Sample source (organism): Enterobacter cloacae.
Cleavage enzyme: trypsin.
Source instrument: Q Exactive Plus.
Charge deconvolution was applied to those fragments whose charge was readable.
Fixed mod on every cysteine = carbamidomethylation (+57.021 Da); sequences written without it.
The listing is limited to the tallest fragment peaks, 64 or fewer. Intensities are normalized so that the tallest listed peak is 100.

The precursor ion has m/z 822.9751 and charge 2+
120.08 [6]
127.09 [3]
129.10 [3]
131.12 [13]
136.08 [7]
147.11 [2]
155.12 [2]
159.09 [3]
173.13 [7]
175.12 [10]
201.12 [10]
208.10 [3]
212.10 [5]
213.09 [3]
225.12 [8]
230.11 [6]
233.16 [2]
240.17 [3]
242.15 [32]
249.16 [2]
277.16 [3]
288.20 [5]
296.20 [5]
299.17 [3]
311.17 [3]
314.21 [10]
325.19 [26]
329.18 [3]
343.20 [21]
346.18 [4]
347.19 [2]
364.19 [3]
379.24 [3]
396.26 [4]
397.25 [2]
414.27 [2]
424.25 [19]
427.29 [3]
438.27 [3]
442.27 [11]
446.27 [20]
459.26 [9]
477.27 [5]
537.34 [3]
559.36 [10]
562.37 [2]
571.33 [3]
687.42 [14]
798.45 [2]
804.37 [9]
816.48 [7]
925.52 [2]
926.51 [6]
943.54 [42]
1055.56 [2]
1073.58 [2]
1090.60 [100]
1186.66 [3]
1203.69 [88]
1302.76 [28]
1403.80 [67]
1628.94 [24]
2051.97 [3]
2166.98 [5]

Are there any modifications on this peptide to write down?
No, there is none to report.

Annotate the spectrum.
175.12  y1 +R
288.20  y2 +L
446.27  y4 +GT
559.36  y5 +L
687.42  y6 +Q
943.54  y8 +QQ
1090.60  y9 +F
1203.69  y10 +L
1302.76  y11 +V
1403.80  y12 +T
242.15  b2 +LQ
343.20  b3 +T
442.27  b4 +V
798.45  y7-17
925.52  y8-18
926.51  y8-17
1073.58  y9-17
1186.66  y10-17
225.12  b2-17
325.19  b3-18
424.25  b4-18
537.34  b5-18
414.27  a4
173.13  TV-28 internal
201.12  TV internal
212.10  QT-18 internal
230.11  QT internal
296.20  TVL-18 internal
299.17  QLG internal
311.17  QTV-18 internal
314.21  TVL internal
329.18  QTV internal
120.08  imm. F

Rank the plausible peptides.
- LQTVLFQQQLGTLR | 99%

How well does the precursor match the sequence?
The calculated value is m/z 822.9752, and the resulting error is -0.1 ppm.

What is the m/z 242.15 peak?
The signal at m/z 242.15 is annotated b2: the first 2 residues (LQ), charge 1+.

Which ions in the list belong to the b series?
b2, b3 and b4.